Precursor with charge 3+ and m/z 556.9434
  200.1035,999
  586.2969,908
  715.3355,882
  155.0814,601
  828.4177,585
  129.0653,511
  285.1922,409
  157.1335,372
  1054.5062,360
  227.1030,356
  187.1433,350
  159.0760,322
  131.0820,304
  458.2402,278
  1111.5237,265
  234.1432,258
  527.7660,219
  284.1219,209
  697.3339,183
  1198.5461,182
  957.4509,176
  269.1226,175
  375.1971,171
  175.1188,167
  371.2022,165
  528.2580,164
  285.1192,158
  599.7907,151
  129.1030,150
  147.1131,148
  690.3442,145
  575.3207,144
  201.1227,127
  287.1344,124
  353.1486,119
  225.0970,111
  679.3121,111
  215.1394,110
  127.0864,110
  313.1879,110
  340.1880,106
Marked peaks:
- 147.1131: y1
- 234.1432: y2
- 371.2022: y3
- 458.2402: y4
- 586.2969: y6
- 715.3355: y7
- 828.4177: y8
- 957.4509: y9
- 1054.5062: y10
- 527.7660: y10++
- 1111.5237: y11
- 1198.5461: y12
- 599.7907: y12++
- 129.0653: b2
- 200.1035: b3
- 313.1879: b4
- 129.1030: y1-H2O
- 697.3339: y7-H2O
- 285.1922: a4
- 127.0864: internal-GP-CO
- 131.0820: internal-SA-CO
- 155.0814: internal-GP
- 159.0760: internal-SA
- 201.1227: internal-IS
- 225.0970: internal-SH
- 227.1030: internal-PE
- 284.1219: internal-GPE
- 340.1880: internal-PEL
Putative peptide: AGAISASGPELEGASHSK 0.99
PTMs: none | Formula: C69H113N21O27 | Explained intensity: 80% | Bond coverage: 14 of 17 | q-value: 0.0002 | Source protein: AHNAK nucleoprotein (Ahnak, A0ABK0LFP9) | Position in protein: 263-280 | Observed mass: 1667.808 Da | Stretches of unproven order: A1-G2, S5-A6, G13-A14

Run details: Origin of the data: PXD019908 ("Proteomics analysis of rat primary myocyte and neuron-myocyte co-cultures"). Organism(s): Rattus norvegicus. Sample conditions: material: neonatal cardiomyocyte and sympathetic neuron co-culture cells; treatment: co-culture with sympathetic stellate neurons. Enzymatic digestion was performed using trypsin. The instrument was Q Exactive.